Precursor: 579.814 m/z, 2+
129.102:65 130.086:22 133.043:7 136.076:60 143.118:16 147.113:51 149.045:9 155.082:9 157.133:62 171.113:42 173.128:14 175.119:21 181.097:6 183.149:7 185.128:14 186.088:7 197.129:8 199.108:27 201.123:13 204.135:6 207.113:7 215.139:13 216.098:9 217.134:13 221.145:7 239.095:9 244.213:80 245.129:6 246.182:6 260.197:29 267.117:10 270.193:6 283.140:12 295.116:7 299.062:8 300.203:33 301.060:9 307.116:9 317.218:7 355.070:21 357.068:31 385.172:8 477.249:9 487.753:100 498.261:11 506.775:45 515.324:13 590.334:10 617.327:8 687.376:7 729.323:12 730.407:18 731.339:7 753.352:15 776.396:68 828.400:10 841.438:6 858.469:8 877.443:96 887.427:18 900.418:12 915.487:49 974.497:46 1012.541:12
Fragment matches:
- y1 +K, 147.113
- y2 +V, 246.182
- y3 +A, 317.218
- y4 +C(cam), 477.249
- y5 +L, 590.334
- y7 +GE, 776.396
- y8 +T, 877.443
- y9 +P, 974.497
- y9++, 487.753
- b2 +AI, 185.128
- y1-H2O, 129.102
- y1-NH3, 130.086
- a2, 157.133
- internal-PTGE, 385.172
- imm(C(cam)), 133.043
Sequences that fit: {"AIPTGELC(cam)AVK": "99%"}
PTMs: carbamidomethylation on C8
Calculated mass: 1157.6114 Da
Organism: Entamoeba histolytica
Measured neutral mass: 1157.613 Da
Order taken from the database: A1-I2, G5-E6
Probably co-isolated: FPGQLNQDLK [z=2] - b2 245.129, y2 260.197, y5 617.327, y6 730.407, y7 858.469, b8 900.418, y8 915.487, y9 1012.541

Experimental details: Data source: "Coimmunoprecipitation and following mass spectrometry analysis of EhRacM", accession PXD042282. The sample originates from Entamoeba histolytica HM-1:IMSS. Sample details: strain: HM-1:IMSS; material: trophozoites; genotype: HA-EhRacM overexpression; treatment: DSP crosslinking; medium: BIS medium; extract: anti-HA co-immunoprecipitation eluate. The proteins underwent trypsin digestion. What were the spectra measured on? Orbitrap Fusion Lumos.